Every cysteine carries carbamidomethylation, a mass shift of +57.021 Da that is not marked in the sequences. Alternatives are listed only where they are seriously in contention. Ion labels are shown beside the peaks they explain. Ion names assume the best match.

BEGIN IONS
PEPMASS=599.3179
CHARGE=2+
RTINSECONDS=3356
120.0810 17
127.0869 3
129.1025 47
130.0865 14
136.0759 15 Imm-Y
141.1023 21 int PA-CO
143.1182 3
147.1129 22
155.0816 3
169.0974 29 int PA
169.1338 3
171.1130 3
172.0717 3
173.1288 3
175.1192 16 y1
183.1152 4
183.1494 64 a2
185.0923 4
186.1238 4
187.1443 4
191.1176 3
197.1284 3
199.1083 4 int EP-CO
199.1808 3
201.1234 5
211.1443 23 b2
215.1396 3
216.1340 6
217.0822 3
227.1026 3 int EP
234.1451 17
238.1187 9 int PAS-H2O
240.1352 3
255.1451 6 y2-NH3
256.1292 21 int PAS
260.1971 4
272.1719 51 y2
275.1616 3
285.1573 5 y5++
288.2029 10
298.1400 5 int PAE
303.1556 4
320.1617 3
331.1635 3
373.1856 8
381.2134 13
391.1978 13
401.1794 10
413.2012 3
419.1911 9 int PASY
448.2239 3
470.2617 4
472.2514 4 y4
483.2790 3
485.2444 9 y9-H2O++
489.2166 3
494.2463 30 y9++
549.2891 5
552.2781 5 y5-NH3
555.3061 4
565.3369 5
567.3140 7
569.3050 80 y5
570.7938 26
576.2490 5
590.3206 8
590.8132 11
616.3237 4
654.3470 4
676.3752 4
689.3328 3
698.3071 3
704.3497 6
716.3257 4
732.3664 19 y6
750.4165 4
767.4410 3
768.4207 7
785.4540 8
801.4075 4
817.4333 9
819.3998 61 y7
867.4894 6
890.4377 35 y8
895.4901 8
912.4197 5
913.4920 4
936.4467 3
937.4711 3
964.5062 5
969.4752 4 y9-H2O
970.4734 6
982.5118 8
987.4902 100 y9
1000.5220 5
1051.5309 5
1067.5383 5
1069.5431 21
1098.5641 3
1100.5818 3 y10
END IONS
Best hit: PLPASYPAEPR, probability 99%
Mods: none | Explained intensity: 56% | Bond coverage: 9 of 10 | Protein: Junctional cadherin 5-associated protein (JCAD, Q9P266) | Location: 987-997 | Order taken from the database: A8-E9

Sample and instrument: The biological source of the sample is Homo sapiens. Sample conditions: run type: fraction series; strain: HEK293; material: cells; dose: 250 µg peptide; fraction: 05. Protease used: trypsin. The experiment used HCD for fragmentation.